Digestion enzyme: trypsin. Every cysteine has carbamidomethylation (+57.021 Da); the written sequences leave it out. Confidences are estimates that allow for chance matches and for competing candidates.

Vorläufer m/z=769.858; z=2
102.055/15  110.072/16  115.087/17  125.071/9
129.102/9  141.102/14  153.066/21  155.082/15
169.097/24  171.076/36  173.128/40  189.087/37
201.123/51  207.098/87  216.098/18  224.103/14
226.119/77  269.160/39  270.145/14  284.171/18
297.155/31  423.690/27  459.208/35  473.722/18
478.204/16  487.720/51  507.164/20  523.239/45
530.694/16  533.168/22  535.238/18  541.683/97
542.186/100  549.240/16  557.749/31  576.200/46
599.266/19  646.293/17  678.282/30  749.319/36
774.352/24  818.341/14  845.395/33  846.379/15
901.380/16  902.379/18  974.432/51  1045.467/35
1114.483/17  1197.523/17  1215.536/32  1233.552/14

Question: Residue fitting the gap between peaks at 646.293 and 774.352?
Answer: They sit 128.059 apart, and that matches glutamine (Q) (residue mass 128.059).

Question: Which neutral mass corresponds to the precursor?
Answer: Multiplying (m/z − 1.00728) by 2 gives a neutral mass of 1537.701 Da.

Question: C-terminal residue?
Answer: It is serine (S).

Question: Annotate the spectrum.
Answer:
207.098: y2
226.119: b3
297.155: b4
646.293: b7
774.352: b8
845.395: b9
974.432: b10
487.720: b10++
1045.467: b11
523.239: b11++
1233.552: b13
189.087: y2-H2O
1114.483: b12-H2O
557.749: b12-H2O++
1215.536: b13-H2O
269.160: a4
478.204: PDHQ internal
549.240: PDHQA internal
678.282: PDHQAE internal
102.055: imm E
110.072: imm H

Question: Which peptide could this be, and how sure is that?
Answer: AGPAPDHQAEASTVTS [high]